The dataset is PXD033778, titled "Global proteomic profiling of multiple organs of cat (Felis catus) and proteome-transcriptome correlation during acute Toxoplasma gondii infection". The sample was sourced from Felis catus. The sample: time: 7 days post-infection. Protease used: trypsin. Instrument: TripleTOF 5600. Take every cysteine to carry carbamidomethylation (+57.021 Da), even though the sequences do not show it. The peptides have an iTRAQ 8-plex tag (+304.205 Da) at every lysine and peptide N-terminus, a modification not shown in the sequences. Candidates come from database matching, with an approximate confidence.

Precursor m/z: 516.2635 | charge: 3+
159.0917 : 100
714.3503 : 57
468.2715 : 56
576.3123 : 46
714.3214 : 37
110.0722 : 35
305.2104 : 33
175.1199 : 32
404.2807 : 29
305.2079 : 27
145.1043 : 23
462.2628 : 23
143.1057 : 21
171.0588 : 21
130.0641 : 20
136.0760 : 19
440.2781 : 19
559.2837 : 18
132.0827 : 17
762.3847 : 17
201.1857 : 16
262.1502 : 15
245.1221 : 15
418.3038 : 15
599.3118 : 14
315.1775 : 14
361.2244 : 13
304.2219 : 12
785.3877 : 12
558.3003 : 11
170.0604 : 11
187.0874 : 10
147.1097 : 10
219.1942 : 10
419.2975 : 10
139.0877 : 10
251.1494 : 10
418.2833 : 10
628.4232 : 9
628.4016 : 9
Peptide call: YMDAWNTVSR
ID confidence: 0.99
Elemental formula: C61[13C]7H103N18[15N]O20S
Monoisotopic mass: 1545.7553 Da
Explained intensity: 56%
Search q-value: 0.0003
Protein match: Mitochondrial import inner membrane translocase subunit (TIMM13, A0ABI7YMX0)
Location: 58-67
Protein's organism: Felis catus
Observed mass: 1545.769 Da
Order not fixed by the main ion series: none
Fragment annotation: y1+ +R at 175.1199 | y2+ +S at 262.1502 | y3+ +V at 361.2244 | y4+ +T at 462.2628 | y5+ +N at 576.3123 | y6+ +W at 762.3847 | b1+ +Y at 468.2715 | b2+ +M at 599.3118 | b3+ +D at 714.3503 | b4+ +A at 785.3877 | y2-NH3+ at 245.1221 | y5-H2O+ at 558.3003 | y5-NH3+ at 559.2837 | a1+ at 440.2781 | imm Y at 136.0760 | imm W at 159.0917 | intact tag at 305.2104